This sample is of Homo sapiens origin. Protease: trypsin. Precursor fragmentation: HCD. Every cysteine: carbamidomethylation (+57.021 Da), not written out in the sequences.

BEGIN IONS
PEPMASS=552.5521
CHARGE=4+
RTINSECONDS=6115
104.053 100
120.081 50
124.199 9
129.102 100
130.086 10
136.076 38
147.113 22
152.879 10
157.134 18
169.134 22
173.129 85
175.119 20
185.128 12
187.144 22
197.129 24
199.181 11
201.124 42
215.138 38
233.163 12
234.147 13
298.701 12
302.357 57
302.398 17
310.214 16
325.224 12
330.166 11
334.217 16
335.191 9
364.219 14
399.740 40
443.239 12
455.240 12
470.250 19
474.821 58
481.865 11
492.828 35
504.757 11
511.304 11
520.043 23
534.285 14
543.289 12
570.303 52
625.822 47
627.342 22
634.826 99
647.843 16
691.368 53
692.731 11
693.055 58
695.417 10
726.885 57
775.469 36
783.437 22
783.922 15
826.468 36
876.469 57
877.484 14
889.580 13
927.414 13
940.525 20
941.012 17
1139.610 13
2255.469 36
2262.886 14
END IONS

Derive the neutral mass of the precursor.
The expression (m/z − 1.00728) × 4 evaluates to 2206.179 Da.

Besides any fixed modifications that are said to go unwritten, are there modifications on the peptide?
Modifications to report: none.

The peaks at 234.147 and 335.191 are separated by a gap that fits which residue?
Spacing 101.044 -> threonine (T), residue mass 101.048.

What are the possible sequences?
MPVKWIAIESLADRVYTSK
ID confidence: confident, 99%

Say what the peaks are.
104.053 M immonium | 129.102 y1-H2O | 130.086 y1-NH3 | 136.076 Y immonium | 147.113 y1 | 234.147 y2 | 325.224 PVK internal | 330.166 IES internal | 335.191 y3 | 470.250 y8++ | 511.304 PVKW internal | 570.303 y10++ | 625.822 y11-H2O++ | 627.342 y16+++ | 634.826 y11++ | 691.368 y12++ | 692.731 y18+++ | 726.885 y13++ | 783.437 y14++ | 826.468 b7 | 876.469 y15++ | 940.525 y16++ | 1139.610 y10

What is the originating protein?
Tyrosine-protein kinase Mer (MERTK, Q12866), residues 762 to 780; the same sequence is also encoded elsewhere (other genes: 1).

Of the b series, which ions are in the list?
b7.